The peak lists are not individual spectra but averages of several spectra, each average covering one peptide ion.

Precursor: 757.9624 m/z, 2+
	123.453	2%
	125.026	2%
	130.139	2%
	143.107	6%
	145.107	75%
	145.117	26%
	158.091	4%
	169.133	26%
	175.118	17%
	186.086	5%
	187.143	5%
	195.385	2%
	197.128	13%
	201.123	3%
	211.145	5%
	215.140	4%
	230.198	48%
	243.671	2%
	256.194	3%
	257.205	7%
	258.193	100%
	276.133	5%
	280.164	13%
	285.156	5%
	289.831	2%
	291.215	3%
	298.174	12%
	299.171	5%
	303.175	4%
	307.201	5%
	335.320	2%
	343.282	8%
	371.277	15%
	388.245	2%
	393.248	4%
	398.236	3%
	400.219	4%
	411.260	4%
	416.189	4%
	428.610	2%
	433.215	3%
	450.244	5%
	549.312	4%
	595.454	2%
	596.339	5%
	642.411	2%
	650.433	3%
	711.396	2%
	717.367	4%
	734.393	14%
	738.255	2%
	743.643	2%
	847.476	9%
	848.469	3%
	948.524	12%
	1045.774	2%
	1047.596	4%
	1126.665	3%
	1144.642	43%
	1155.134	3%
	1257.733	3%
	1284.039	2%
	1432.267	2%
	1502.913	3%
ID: [iTRAQ4plex]-LIPVTLGQVFQR
Confidence in the match: almost certain, 99%
Other contenders: -
Mods: an iTRAQ 4-plex tag on the N-terminus | Calculated mass: 1513.9102 Da | From protein: Plastid-lipid-associated protein 6, chloroplastic (PAP6, Q9LW57)
Ions assigned:
258.193: b1
145.107: intact tag
230.198: a1
1144.642: y10
169.133: int PV-CO
175.118: y1
371.277: b2
734.393: y6
280.164: int PVT-H2O
197.128: int PV
298.174: int PVT
948.524: y8
847.476: y7
343.282: a2
186.086: int GQ
450.244: y3
596.339: int PVTLGQ
187.143: int TL-CO
285.156: int GQV
211.145: int IP
299.171: int LGQ
276.133: int FQ
215.140: int TL
400.219: int TLGQ
1047.596: y9
303.175: y2
411.260: int IPVT
158.091: y1-NH3
717.367: y6-NH3
549.312: y4
650.433: b5-H2O
1257.733: y11
398.236: int LGQV
848.469: y7 iso1
433.215: y3-NH3
201.123: int VT

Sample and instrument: Sample origin: Arabidopsis thaliana. Fragmentation method: HCD.